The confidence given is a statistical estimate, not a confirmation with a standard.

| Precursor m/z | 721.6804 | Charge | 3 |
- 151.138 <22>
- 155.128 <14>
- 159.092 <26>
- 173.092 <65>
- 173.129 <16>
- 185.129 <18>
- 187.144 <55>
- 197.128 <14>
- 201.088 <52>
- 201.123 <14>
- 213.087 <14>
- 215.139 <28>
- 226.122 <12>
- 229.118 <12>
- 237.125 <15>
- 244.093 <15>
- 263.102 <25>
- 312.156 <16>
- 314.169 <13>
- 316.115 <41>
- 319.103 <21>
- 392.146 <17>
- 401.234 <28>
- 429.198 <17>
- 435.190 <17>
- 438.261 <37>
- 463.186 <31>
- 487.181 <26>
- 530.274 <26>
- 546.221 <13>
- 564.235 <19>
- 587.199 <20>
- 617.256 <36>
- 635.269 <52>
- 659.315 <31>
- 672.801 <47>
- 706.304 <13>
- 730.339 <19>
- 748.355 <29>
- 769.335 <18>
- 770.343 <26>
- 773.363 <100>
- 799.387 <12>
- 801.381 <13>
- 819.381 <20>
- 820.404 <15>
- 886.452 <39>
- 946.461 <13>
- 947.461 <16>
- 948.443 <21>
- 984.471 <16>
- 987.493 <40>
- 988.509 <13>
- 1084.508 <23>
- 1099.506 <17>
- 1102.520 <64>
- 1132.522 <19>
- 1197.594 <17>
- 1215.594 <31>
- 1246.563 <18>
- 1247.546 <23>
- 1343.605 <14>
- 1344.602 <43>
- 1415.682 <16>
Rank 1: TAFDEAIAELDTLNEESYK(+4) [very high]
PTMs: a SILAC label on K19
Elemental formula: C94H139[2H]4N21O37
Monoisotopic mass: 2162.0205 Da
Intensity explained: 67%
Bonds covered: 15 of 18
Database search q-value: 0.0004
Measured neutral mass: 2162.019 Da
Residues the ladder does not order: T1-A2, F3-D4, S17-Y18
Labelled peaks:
mz,ion
151.14,y1
401.23,y3
201.12,y3++
530.27,y4
659.32,y5
773.36,y6
886.45,y7
987.49,y8
1102.52,y9
1215.59,y10
1415.68,y12
173.09,b2
435.19,b4
564.24,b5
635.27,b6
748.36,b7
819.38,b8
948.44,b9
1084.51,y9-H2O
1197.59,y10-H2O
546.22,b5-H2O
617.26,b6-H2O
730.34,b7-H2O
801.38,b8-H2O
185.13,int(AI)
187.14,int(TL-CO)
197.13,int(TL-H2O)
201.09,int(EA)
215.14,int(TL)
229.12,int(LD)
244.09,int(NE)
263.10,int(FD)
314.17,int(EAI)
316.12,int(DEA)
392.15,int(FDE)
429.20,int(DEAI)
463.19,int(AFDE)

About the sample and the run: This one is from Homo sapiens. Conditions of this sample: strain: HAP1; material: cells; dose: 5 µM; time: 4 hours; extract: diGly (ubiquitin remnant) peptide enrichment. enzyme=trypsin. Spectra were acquired by HCD fragmentation; the instrument was Q Exactive Plus.